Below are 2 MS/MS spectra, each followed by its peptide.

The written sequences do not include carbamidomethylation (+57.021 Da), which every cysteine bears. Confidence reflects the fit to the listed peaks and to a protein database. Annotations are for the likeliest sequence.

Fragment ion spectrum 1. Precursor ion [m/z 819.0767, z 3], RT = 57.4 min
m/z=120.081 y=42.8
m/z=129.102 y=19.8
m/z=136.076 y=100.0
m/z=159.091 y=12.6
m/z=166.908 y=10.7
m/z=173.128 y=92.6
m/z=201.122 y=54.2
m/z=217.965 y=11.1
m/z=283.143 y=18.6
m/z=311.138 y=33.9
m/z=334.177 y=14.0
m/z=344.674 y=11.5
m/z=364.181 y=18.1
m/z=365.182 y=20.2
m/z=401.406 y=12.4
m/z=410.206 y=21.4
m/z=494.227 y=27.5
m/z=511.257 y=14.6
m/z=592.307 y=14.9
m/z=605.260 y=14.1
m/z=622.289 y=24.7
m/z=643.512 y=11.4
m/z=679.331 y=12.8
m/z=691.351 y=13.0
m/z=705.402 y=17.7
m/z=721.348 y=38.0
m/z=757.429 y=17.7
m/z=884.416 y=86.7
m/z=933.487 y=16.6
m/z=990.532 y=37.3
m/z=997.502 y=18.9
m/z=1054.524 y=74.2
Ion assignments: 365.182 is y3, 494.227 is y4, 622.289 is y5, 721.348 is y6, 884.416 is y7, 997.502 is y8, 1054.524 is y9, 201.122 is b2, 364.181 is b3, 511.257 is b4, 129.102 is y1-18, 605.260 is y5-17, 592.307 is b5-18, 705.402 is b6-18, 173.128 is a2, 283.143 is internal-YF-28, 311.138 is internal-YF, 334.177 is internal-GIY, 410.206 is internal-VYF, 120.081 is imm(F), 136.076 is imm(Y)
First choice: TVYFVLFDSESIGIYVQEM(+15.99)AK, probability 0.99
Molecular formula: C114H171N23O35S
Error: +2.2 ppm
Stretches of unproven order: T1-V2, V5-I12, M19-K21

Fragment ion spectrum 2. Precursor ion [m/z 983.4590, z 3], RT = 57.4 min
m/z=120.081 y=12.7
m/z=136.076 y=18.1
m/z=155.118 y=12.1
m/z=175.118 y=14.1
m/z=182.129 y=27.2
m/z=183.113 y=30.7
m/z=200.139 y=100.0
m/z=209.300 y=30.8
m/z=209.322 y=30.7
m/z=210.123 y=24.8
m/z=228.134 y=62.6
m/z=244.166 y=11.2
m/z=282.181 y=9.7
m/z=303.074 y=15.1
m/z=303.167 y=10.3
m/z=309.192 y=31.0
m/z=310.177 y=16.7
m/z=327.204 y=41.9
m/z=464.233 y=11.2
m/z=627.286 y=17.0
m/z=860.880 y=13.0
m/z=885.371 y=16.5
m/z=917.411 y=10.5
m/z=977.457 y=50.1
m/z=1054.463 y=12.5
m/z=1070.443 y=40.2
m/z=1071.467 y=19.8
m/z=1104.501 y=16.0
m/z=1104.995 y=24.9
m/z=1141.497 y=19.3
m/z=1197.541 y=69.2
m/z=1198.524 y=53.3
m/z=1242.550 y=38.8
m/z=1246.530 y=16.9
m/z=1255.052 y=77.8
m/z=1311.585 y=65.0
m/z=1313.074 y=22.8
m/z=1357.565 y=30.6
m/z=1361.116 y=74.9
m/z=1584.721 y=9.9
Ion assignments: 175.118 is y1, 464.233 is y4, 627.286 is y5, 885.371 is y7, 1070.443 is y9, 1141.497 is y10, 1242.550 is y11, 1357.565 is y12, 860.880 is y15^2+, 917.411 is y16^2+, 1104.501 is y19^2+, 1197.541 is y21^2+, 1255.052 is y22^2+, 1311.585 is y23^2+, 1361.116 is y24^2+, 228.134 is b2, 327.204 is b3, 1246.530 is y22-17^2+, 210.123 is b2-18, 309.192 is b3-18, 310.177 is b3-17, 200.139 is a2, 977.457 is parent-18^3+, 136.076 is imm(Y), 1104.995 is y19^2+ M+1
First choice: QVVIDGETCLLDILDTAGQEEYSAMR with a sodium ion in place of a proton (+21.982 Da); the site is not settled, probability 0.90

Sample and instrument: Sampled organism(s): Homo sapiens. Lactate-treated HCC cells lysed; PGK1 immunoprecipitated with anti-PGK1 antibody, reduced, alkylated, trypsin-digested, desalted; reversed-phase LC-MS/MS on high-resolution instrument for lactylation site identification. Experimental condition: material: hepatocellular carcinoma cells; health: hepatocellular carcinoma; treatment: lactate; extract: PGK1 immunoprecipitation, trypsin digest. Protein digestion was performed with trypsin. Fragmentation = HCD.